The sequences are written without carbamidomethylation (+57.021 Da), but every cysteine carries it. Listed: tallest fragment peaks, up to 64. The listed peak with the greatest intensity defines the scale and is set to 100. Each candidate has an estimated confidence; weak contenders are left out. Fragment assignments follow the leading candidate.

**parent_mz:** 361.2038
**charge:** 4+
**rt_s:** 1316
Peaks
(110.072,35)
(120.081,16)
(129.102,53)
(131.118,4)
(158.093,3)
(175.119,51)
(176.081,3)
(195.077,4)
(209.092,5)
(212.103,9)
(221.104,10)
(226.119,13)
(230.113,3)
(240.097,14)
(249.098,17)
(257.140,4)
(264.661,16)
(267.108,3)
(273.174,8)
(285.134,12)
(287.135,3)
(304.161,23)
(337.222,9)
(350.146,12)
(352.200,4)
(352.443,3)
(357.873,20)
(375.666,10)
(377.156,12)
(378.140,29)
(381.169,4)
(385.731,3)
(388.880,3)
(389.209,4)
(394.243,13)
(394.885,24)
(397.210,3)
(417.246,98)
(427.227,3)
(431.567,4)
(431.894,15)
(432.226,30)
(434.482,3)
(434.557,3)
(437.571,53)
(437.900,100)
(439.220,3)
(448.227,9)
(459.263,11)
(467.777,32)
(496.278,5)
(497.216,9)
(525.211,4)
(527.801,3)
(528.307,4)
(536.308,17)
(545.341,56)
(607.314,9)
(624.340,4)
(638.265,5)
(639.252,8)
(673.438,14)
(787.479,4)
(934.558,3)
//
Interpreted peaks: y3 at 417.246, y4 at 545.341, y1 at 175.119, immonium H at 110.072, y7^2 at 467.777, y2 at 304.161, y8^3 at 357.873, y8^2 at 536.308, EH-H2O internal at 249.098, y4-NH3^2 at 264.661, immonium F at 120.081, y5 at 673.438, y6^2 at 394.243, HF internal at 285.134, y7-NH3^2 at 459.263, y5^2 at 337.222, y4^2 at 273.174, y6 at 787.479, HF-CO internal at 257.140, EH internal at 267.108, y1-NH3 at 158.093, y6-NH3^2 at 385.731, y2-NH3 at 287.135
Candidates, best first:
- IQEHFNKKIER (99%)
Formula: C64H104N20O18 | Intensity explained: 48% | Measured neutral mass: 1440.786 Da | Residues the ladder does not order: I1-E3

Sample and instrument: Organism of origin: Homo sapiens. Digest: trypsin. Ions fragmented via HCD.